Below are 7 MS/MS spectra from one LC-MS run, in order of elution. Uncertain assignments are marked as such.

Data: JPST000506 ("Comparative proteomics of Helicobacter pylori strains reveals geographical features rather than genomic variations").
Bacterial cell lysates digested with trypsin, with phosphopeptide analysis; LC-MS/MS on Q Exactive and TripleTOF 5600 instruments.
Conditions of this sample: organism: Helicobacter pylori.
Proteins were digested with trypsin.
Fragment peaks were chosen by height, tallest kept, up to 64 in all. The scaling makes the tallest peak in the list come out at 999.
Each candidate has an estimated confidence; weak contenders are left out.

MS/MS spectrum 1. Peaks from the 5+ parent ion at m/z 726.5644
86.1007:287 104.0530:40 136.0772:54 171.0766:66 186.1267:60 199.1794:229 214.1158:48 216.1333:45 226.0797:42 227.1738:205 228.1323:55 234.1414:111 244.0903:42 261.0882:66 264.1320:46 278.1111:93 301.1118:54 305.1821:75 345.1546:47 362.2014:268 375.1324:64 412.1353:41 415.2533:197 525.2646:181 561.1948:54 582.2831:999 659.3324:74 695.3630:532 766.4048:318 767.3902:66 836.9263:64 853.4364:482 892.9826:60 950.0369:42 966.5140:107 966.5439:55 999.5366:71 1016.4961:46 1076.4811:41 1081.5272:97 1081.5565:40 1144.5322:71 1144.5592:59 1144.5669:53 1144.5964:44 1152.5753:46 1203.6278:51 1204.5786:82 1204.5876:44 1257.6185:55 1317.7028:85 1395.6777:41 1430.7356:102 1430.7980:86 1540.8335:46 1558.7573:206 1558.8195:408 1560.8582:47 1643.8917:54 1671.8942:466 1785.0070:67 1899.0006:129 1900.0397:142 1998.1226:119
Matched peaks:
1430.74 y13
767.39 b21(3+)
836.93 y15(2+)
136.08 Y immonium
1144.57 b10
214.12 b4-NH3(2+)
216.13 b2
Putative peptide: SKDIDTLYAHSGVQGRDLLQ(+0.98)TLLIDSHNAGYAR
Estimated probability: 15%
Lower-ranked matches: SKDIDTLYAHSGVQ(+0.98)GRDLLQTLLIDSHNAGYAR [15%]; SKDIDTLYAHSGVQGRDLLQTLLIDSHNAGYAR at M+1 [10%]; SKDIDTLYAHSGVQGRDLLQTLLIDSHN(+0.98)AGYAR [10%]
The extra dalton could be deamidation or an isotope peak.
Measured neutral mass: 3627.786 Da

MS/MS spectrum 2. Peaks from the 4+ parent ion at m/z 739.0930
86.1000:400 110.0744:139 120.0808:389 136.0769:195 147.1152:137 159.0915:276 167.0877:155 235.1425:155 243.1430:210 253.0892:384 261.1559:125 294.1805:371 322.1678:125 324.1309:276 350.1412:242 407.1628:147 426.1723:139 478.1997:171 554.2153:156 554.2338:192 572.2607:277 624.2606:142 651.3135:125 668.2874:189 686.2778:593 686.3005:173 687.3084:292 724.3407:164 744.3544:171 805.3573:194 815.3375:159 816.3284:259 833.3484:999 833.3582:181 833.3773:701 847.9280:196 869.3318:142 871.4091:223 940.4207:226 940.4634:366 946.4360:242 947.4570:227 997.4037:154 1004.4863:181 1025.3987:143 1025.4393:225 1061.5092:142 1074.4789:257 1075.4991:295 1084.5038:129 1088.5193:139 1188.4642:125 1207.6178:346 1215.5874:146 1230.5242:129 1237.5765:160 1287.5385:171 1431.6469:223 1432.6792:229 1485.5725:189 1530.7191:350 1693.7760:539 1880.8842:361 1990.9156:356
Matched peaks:
1693.78 y13
120.08 F immonium
253.09 b2
294.18 y2
940.46 y14(2+)
1990.92 y15-NH3
1530.72 y12
159.09 W immonium
324.13 b3
816.33 b7-NH3
1074.48 b9
946.44 b8
1431.65 y11
136.08 Y immonium
805.36 a7
554.23 b5-H2O
668.29 b6-H2O
1004.49 y15(2+)
833.36 b7
686.30 b6
815.34 b7-H2O
407.16 b4-H2O
1215.59 y9
147.12 y1
Putative peptide: DHATFNFLQWYVSEQH(+57.02)EEEVLFK
Estimated probability: 40%
Lower-ranked matches: DHATFNFLQWYVSEQHE(+57.02)EEVLFK [10%]; DHATFNFLQWYVSEQHEE(+57.02)EVLFK [10%]; DHATFNFLQWYVSEQHEEE(+57.02)VLFK [10%]
The peaks do not settle the modification site.
Measured neutral mass: 2952.343 Da

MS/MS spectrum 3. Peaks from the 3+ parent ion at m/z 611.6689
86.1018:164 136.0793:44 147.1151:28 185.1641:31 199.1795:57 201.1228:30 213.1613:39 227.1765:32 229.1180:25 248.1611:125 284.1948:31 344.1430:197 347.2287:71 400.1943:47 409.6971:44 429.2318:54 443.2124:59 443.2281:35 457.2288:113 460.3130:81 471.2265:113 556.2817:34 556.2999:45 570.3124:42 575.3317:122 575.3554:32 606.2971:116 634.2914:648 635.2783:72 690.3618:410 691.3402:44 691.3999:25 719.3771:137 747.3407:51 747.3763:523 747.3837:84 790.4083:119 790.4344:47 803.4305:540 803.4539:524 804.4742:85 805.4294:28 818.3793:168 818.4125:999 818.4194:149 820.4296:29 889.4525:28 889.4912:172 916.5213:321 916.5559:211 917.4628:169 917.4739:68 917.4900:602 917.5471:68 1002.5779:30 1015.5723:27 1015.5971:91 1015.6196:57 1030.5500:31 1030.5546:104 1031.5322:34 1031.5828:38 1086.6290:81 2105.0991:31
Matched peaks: no ion series assigned
Putative peptide: no confident match
Measured neutral mass: 1831.985 Da

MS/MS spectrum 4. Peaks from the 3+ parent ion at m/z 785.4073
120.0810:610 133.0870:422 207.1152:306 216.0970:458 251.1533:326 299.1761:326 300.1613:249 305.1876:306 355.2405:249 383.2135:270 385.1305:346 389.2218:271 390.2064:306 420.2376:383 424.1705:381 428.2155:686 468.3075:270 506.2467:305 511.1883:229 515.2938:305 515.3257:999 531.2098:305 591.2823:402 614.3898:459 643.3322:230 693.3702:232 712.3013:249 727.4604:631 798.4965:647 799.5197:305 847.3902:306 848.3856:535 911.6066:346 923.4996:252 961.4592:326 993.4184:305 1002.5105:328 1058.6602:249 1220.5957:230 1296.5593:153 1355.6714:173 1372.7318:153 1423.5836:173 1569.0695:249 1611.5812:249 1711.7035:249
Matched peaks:
515.33 y5
428.22 b3
798.50 y8
727.46 y7
120.08 F immonium
614.39 y6
216.10 int. SQ
591.28 b4
911.61 y9
299.18 b2
305.19 y3
847.39 b6
993.42 b7-NH3
389.22 int. QFL
355.24 y7-H2O(2+)
1058.66 y10
Putative peptide: (+57.02)-LQEYQQYASQFLALVPLSAK
Estimated probability: 75%
Lower-ranked matches: none
Measured neutral mass: 2353.200 Da

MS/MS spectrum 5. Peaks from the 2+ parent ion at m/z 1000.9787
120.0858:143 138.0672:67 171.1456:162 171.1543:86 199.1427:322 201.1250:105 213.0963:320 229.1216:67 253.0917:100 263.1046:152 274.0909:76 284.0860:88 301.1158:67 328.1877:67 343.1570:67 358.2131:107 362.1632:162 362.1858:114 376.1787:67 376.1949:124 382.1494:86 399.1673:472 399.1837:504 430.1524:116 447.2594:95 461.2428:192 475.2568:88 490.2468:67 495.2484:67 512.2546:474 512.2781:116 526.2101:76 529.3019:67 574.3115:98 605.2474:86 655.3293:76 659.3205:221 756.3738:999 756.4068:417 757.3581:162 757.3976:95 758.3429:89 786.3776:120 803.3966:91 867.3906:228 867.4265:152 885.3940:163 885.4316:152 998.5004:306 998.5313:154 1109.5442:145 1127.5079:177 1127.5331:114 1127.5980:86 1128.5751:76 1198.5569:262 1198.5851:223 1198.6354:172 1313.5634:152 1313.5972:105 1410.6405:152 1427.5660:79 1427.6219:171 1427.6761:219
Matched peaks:
756.37 y5
399.18 y2
512.25 y3
199.14 b2
213.10 y1
998.50 y7
1198.59 y9
659.32 y4
1427.68 y11
461.24 b4
171.15 a2
867.43 y6-H2O
885.43 y6
1410.64 y11-NH3
1109.54 y8-H2O
786.38 b7-NH3
430.15 int. NDAE
1127.53 y8
1313.60 y10
574.31 b5
803.40 b7
343.16 int. DLN
Putative peptide: VVFDLNDAEIEPFLWH(+57.02)
Estimated probability: 90%
Lower-ranked matches: none
Modified residues: carbamidomethylation on H16 | Precursor mass error: -12.6 ppm | Bonds covered: 13 of 15 | Measured neutral mass: 1999.943 Da

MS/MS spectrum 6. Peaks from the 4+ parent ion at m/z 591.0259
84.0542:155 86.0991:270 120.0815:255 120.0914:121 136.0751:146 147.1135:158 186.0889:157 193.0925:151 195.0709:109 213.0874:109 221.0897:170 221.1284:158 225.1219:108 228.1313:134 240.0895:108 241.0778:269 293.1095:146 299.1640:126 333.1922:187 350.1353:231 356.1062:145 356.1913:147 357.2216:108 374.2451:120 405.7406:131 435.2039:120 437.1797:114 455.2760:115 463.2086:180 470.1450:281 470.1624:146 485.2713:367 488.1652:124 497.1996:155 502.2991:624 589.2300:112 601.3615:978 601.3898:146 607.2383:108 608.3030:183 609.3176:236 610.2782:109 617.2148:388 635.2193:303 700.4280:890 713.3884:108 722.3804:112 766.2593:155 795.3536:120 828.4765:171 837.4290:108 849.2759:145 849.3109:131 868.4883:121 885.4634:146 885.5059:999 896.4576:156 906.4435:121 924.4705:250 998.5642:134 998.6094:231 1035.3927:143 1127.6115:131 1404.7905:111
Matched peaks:
885.51 y8
601.36 y5
700.43 y6
502.30 y4
617.21 b6-H2O
485.27 y4-NH3
635.22 b6
470.15 b5-H2O
86.10 L/I immonium
241.08 b2-H2O
120.08 F immonium
350.14 int. GYE
998.61 y9
221.09 int. GY
147.11 y1
497.20 int. FGYE
766.26 b7
356.19 int. VQQ
293.11 int. YE
136.08 Y immonium
356.11 b3-H2O
228.13 int. QV
849.31 b8-H2O
488.17 b5
868.49 y8-NH3
374.25 y3
Putative peptide: EEDGGFMTFGYELGQVVQQVK
Estimated probability: 99%
Lower-ranked matches: none
Modified residues: none | Precursor mass error: -10.6 ppm | Bonds covered: 10 of 20 | Measured neutral mass: 2360.074 Da | Termini: one end was not made by the enzyme

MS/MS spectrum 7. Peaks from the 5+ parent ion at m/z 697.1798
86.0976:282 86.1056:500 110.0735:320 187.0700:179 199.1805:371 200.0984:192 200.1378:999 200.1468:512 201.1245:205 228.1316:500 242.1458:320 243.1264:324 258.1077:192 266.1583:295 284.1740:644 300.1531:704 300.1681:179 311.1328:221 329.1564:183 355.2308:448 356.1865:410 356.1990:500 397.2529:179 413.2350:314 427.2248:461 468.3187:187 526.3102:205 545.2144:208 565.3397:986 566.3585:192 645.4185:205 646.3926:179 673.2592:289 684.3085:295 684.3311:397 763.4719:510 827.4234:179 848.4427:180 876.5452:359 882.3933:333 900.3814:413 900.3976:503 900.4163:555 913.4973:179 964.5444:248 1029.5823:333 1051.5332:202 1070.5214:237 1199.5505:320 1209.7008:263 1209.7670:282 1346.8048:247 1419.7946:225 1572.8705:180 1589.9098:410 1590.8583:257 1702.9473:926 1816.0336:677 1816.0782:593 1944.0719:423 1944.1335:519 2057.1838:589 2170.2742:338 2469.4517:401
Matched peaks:
200.14 a2
565.34 y5
1702.95 y15
300.15 int. LGE
284.17 y2
1816.08 y16
2057.18 y18
1944.13 y17
763.47 y7
900.40 b8
228.13 b2
356.20 b3
427.22 b4
355.23 int. IIQ
1589.91 y14
2469.45 y22
684.33 b6
2170.27 y19
882.39 b8-H2O
110.07 H immonium
1199.55 b11
266.16 y2-H2O
86.10 L/I immonium
1209.77 y11
1590.86 b29-H2O(2+)
1346.80 y12
1070.52 b10
258.11 int. QE
468.32 int. LIIQ
1572.87 y14-NH3
187.07 int. GE
397.25 y3
Putative peptide: (+57.02)-GIQAQETDLGELIIQLINEHPVHIVVPAIHK
Estimated probability: 75%
Lower-ranked matches: none
Measured neutral mass: 3480.863 Da